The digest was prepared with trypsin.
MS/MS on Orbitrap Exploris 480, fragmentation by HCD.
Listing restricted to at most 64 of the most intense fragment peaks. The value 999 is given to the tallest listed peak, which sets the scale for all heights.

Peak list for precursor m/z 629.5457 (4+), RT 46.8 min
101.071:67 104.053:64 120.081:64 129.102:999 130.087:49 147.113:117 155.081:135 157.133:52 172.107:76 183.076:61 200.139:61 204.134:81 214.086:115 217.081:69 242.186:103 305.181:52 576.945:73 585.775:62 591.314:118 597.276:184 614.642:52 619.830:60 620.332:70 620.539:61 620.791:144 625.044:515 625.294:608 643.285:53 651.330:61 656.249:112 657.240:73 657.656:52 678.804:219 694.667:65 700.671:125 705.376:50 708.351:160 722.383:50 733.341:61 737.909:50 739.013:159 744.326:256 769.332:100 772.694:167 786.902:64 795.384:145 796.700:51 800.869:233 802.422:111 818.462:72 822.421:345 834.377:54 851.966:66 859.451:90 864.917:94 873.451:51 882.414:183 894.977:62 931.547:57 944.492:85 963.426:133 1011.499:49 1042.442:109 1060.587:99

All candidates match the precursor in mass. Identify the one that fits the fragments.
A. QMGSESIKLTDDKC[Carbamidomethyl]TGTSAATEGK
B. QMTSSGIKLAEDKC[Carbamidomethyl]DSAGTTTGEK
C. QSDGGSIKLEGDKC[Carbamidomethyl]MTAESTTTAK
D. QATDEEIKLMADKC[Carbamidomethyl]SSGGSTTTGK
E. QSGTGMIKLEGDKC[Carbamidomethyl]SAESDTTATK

Best fit: D
The counts of b and y ions that match are 3 for A, 2 for B, 1 for C, 20 for D and 1 for E.

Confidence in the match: 0.99
Matched peaks: 129.102: y1-H2O, 625.294: parent-NH3 4+, 625.044: parent-H2O 4+, 744.326: y15 2+, 800.869: y16 2+, 678.804: y14 2+, 882.414: y10, 772.694: y22 3+, 708.351: y8, 739.013: y21 3+, 795.384: y9, 700.671: y20 3+, 147.113: y1, 656.249: b6-H2O, 1042.442: y11, 242.186: int IK, 769.332: b7-H2O, 864.917: y17 2+, 204.134: y2, 172.107: a2, 657.240: b6-NH3, 576.945: y17 3+, 217.081: int TD, 101.071: a1, 104.053: Imm-M, 585.775: y12 2+, 183.076: b2-NH3, 651.330: y7, 643.285: y13 2+, 614.642: y18 3+, 657.656: y19 3+, 305.181: y3, 130.087: y1-NH3, 1011.499: b9-NH3
Probable co-eluting peptide: AKEIIATVSAEK (2+), giving 200.139: b2, 705.376: y7, 818.462: y8, 931.547: y9, 1060.587: y10